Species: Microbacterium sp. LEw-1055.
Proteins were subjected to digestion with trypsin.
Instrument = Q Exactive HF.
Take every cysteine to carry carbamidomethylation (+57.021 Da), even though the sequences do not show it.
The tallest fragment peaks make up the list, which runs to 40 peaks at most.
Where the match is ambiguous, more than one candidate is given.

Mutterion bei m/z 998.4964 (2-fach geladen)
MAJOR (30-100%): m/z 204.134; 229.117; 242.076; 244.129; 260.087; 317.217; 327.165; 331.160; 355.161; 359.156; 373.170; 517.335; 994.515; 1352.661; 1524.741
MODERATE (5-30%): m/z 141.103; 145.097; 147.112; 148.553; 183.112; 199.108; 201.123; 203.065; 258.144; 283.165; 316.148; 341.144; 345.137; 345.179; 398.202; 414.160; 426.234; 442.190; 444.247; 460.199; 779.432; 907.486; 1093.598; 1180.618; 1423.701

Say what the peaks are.
y1 = 147.112, y2 = 204.134, y3 = 317.217, y5 = 517.335, y7 = 779.432, y9 = 907.486, y10 = 994.515, y11 = 1093.598, y12 = 1180.618, y14 = 1352.661, y15 = 1423.701, y16 = 1524.741, b2 = 229.117, b3 = 316.148, b4 = 373.170, b4-H2O = 355.161, a2 = 201.123, int. DS = 203.065, int. DSG-H2O = 242.076, int. SGV = 244.129, int. GVT = 258.144, int. DSG = 260.087, int. SVSG = 331.160, int. TAGD = 345.137, int. DSGV = 359.156

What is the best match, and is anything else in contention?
{"LDSGVTAGDSVSGAFDSLLGK": "99%"}